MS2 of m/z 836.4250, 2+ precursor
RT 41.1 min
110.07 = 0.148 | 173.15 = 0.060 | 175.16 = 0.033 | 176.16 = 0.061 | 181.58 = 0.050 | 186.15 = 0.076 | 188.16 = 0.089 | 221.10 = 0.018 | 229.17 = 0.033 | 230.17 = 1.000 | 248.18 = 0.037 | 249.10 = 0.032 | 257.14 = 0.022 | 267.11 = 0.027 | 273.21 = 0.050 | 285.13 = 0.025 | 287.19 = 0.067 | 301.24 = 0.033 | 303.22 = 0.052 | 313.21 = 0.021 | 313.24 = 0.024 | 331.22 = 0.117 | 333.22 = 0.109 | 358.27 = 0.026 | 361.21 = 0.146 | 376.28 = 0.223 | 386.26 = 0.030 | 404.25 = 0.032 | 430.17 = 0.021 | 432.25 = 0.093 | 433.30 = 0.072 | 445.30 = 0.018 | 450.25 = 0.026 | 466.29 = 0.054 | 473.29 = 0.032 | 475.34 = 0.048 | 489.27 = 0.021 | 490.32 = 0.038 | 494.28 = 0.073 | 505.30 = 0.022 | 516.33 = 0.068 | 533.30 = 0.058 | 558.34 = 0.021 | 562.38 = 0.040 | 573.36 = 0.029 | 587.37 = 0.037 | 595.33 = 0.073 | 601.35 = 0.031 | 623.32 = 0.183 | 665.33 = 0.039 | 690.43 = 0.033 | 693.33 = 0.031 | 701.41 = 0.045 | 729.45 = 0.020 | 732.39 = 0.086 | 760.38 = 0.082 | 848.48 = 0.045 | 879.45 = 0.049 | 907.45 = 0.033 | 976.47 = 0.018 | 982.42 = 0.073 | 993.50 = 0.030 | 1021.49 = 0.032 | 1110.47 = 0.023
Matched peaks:
mz,ion
376.28,y1
475.34,y2
562.38,y3
690.43,y4
361.21,b1
432.25,b2
533.30,b3
693.33,b4
982.42,b7
1110.47,b8
358.27,y1-H2O
333.22,a1
404.25,a2
505.30,a3
665.33,a4
230.17,cleaved tag
Candidates, best first: {"[TMT6plex]-MATC[Carbamidomethyl]SSDQSVK[TMT6plex]": "very high, 99%"}
Matched intensity: 46%; Backbone bonds with an ion: 8 of 10; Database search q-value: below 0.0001; Protein match: Nucleoporin SEH1 (Seh1l, Q8R2U0); Residues: 27-37; Taxon: Mus musculus; Observed mass: 1670.835 Da; Residues the ladder does not order: S5-D7

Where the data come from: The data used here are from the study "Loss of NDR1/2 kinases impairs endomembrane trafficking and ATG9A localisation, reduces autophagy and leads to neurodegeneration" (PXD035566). Taxonomy: Mus musculus. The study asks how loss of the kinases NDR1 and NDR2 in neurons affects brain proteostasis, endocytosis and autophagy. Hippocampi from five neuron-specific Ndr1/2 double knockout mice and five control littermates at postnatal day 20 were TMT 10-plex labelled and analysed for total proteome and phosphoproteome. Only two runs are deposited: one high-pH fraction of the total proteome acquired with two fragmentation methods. Recorded for this sample: strain: C57BL/6J background; material: hippocampus; time: postnatal day 20; extract: total proteome (phospho-enrichment flow-through), high-pH reversed-phase fraction; tmt mix: 5 control and 5 Ndr1/2 double knockout hippocampi; fraction: high-pH fraction 4. The protein sample was treated with trypsin for digestion. Tandem mass spectra were obtained on Orbitrap Eclipse by means of HCD fragmentation.